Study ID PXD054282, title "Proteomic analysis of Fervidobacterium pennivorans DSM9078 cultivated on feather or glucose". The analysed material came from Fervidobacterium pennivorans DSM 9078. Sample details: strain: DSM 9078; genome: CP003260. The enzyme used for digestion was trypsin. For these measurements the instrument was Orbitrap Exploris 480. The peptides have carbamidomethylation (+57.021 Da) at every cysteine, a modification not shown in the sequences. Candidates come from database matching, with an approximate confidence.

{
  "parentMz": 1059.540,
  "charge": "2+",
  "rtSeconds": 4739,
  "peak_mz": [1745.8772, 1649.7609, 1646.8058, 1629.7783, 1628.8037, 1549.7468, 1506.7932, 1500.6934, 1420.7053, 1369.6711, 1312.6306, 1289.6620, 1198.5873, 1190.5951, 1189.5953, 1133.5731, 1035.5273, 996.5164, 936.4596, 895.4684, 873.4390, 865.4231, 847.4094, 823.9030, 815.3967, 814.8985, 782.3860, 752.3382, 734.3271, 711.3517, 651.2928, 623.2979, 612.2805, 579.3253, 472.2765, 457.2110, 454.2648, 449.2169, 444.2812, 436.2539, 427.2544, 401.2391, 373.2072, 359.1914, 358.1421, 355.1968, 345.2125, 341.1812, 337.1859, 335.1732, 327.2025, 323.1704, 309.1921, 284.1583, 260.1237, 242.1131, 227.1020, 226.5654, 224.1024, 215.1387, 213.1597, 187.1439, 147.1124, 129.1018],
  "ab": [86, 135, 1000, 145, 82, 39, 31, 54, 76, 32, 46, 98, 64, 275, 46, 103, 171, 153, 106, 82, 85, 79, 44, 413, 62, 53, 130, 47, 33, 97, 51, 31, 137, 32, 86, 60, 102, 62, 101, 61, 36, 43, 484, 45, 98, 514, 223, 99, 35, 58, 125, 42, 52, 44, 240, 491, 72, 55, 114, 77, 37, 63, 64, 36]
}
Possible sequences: {"ASTIVPEMVGHTIAVYNGMK": "near certain"}
Modified residues: none | Chemical formula: C93H152N24O28S2 | Theoretical neutral mass: 2117.0649 Da | Bonds covered: 16 of 19 | Measured neutral mass: 2117.065 Da
What each peak is:
129.10 → y1-H2O
147.11 → y1
187.14 → int TI-CO
213.16 → int IV
215.14 → int TI
227.10 → int PE
242.11 → b3-H2O
260.12 → b3
335.17 → y3
345.21 → a4
355.20 → b4-H2O
358.14 → int PEM
373.21 → b4
401.24 → int STIV
444.28 → a5
449.22 → y4
454.26 → b5-H2O
457.21 → int VPEM
472.28 → b5
612.28 → y5
651.29 → int PEMVGH
711.35 → y6
782.39 → y7
814.90 → y15-H2O 2+
815.40 → y15-NH3 2+
823.90 → y15 2+
873.44 → y16 2+
895.47 → y8
996.52 → y9
1133.57 → y10
1190.60 → y11
1289.66 → y12
1420.71 → y13
1506.79 → b15
1549.75 → y14
1628.80 → y15-H2O
1629.78 → y15-NH3
1646.81 → y15
1745.88 → y16